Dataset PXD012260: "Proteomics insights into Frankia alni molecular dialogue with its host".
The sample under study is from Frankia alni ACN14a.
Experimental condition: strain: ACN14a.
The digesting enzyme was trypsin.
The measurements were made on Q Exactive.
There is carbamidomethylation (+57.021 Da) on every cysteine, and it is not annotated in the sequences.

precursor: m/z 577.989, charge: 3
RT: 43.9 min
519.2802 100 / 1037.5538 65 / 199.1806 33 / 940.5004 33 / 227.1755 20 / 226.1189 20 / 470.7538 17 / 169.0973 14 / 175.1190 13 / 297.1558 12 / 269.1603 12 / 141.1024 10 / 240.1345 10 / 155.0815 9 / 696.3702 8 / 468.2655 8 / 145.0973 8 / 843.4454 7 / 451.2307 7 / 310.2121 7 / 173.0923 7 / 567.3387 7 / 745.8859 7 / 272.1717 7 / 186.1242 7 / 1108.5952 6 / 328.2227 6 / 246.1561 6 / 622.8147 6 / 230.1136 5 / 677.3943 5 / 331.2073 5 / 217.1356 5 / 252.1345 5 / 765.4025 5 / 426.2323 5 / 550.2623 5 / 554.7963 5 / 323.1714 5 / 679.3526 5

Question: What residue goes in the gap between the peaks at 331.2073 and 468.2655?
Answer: The distance between the peaks is 137.0582, which fits the residue mass of histidine (H), 137.0589.

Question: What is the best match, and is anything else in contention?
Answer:
1. LLTAGPAAPPFEVHGVR, 99%

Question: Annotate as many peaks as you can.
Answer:
ion	m/z
internal-PA-CO	141.1024
internal-TA-CO	145.0973
internal-GP	155.0815
internal-PA	169.0973
internal-TA	173.0923
y1	175.1190
a2	199.1806
internal-AGP	226.1189
b2	227.1755
internal-TAG	230.1136
internal-PAA	240.1345
internal-AGPA	297.1558
b3-H2O	310.2121
b3	328.2227
y3	331.2073
y4	468.2655
y8++	470.7538
y9++	519.2802
y10++	554.7963
y5	567.3387
b8-H2O	677.3943
y6-NH3	679.3526
y6	696.3702
y7	843.4454
y8	940.5004
y9	1037.5538
y10	1108.5952

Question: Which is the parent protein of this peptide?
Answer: Uncharacterized protein (FRAAL6065, Q0RCY5), residues 65 to 81.